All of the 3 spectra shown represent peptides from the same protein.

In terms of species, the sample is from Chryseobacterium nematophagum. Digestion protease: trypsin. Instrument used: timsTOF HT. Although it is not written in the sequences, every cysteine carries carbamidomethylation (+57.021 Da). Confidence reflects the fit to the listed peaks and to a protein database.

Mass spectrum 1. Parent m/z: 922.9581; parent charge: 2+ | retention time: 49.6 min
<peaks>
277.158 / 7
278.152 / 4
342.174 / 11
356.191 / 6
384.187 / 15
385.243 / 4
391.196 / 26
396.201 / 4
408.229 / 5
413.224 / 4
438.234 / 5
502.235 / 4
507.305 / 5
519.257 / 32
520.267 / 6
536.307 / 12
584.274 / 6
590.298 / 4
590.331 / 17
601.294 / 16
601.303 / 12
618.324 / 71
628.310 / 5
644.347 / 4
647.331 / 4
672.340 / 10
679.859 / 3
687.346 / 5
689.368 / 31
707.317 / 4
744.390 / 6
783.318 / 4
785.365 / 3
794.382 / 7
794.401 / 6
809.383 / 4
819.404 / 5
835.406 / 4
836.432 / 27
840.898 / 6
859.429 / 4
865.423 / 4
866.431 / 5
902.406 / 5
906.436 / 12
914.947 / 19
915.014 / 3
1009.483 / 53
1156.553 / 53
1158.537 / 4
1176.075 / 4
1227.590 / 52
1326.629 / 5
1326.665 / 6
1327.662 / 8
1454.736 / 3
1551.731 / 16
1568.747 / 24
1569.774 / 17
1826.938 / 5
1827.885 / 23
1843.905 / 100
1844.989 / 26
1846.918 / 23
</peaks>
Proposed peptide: YINQVAFSGAEEFLEK
Certainty: secure, 99%
Fragment assignments: 536.307 [y(4)]; 794.401 [y(6)]; 865.423 [y(7)]; 1009.483 [y(9)]; 1156.553 [y(10)]; 1227.590 [y(11)]; 1326.665 [y(12)]; 1454.736 [y(13)]; 1568.747 [y(14)]; 277.158 [b(2)]; 391.196 [b(3)]; 519.257 [b(4)]; 618.324 [b(5)]; 689.368 [b(6)]; 836.432 [b(7)]; 1569.774 [b(14)]; 647.331 [y(5)-H2O]; 502.235 [b(4)-NH3]; 601.294 [b(5)-NH3]; 672.340 [b(6)-NH3]; 819.404 [b(7)-NH3]; 906.436 [b(8)-NH3]; 1551.731 [b(14)-H2O]; 590.331 [a(5)]; 356.191 [INQ internal]; 866.431 [y(7) isotope]; 1327.662 [y(12) isotope]

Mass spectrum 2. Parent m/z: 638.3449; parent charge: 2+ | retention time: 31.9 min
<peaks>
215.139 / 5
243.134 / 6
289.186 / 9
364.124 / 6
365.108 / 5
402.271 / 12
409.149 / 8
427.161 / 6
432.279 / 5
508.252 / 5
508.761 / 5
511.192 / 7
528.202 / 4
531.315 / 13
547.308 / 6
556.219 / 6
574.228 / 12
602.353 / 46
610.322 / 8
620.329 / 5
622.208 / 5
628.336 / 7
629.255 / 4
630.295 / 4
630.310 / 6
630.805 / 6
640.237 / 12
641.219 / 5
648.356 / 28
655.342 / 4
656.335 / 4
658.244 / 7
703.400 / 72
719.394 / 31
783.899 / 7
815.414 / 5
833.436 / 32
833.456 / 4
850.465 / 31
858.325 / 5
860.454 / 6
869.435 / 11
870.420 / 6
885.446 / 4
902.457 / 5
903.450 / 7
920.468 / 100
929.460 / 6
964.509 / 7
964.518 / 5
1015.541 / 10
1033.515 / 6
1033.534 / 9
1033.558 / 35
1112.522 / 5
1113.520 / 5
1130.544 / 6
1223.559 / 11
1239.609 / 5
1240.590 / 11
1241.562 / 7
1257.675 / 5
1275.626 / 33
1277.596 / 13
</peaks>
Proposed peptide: ELISNATDATLK
Certainty: secure, 99%
Fragment assignments: 432.279 [y(4)]; 547.308 [y(5)]; 648.356 [y(6)]; 719.394 [y(7)]; 833.436 [y(8)]; 920.468 [y(9)]; 1033.558 [y(10)]; 243.134 [b(2)]; 628.336 [b(6)]; 902.457 [y(9)-H2O]; 1015.541 [y(10)-H2O]; 508.761 [y(10)-NH3^2]; 610.322 [b(6)-H2O]; 215.139 [a(2)]

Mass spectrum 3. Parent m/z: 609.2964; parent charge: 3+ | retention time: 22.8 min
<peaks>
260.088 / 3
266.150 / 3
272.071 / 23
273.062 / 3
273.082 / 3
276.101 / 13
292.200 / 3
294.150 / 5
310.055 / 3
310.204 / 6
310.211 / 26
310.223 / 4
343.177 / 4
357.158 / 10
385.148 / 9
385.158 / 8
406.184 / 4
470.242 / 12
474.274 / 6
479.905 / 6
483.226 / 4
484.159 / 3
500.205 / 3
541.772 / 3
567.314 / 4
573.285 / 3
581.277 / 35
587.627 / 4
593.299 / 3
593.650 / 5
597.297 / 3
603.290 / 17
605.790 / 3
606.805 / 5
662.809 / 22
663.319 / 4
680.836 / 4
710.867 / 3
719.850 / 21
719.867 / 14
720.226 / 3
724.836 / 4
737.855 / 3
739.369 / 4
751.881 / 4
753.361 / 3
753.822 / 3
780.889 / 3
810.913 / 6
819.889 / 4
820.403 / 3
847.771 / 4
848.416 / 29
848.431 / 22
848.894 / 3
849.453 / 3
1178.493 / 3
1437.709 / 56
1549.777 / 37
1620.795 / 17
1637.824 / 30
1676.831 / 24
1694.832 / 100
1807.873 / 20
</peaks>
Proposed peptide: MGSLINENREDYEKK
Certainty: secure, 99%
Fragment assignments: 567.314 [y(4)]; 605.790 [y(9)^2]; 662.809 [y(10)^2]; 1437.709 [y(11)]; 1637.824 [y(13)]; 1694.832 [y(14)]; 276.101 [b(3)]; 1620.795 [y(13)-NH3]; 1676.831 [y(14)-H2O]; 603.290 [parent-H2O^3]

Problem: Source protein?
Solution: Chaperone protein HtpG (htpG, A0A3M7TIL3).

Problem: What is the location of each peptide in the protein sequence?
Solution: ELISNATDATLK (31-42), YINQVAFSGAEEFLEK (89-104), MGSLINENREDYEKK (363-377).

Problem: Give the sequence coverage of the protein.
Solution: The coverage comes to 43 of 630 residues, or 7%.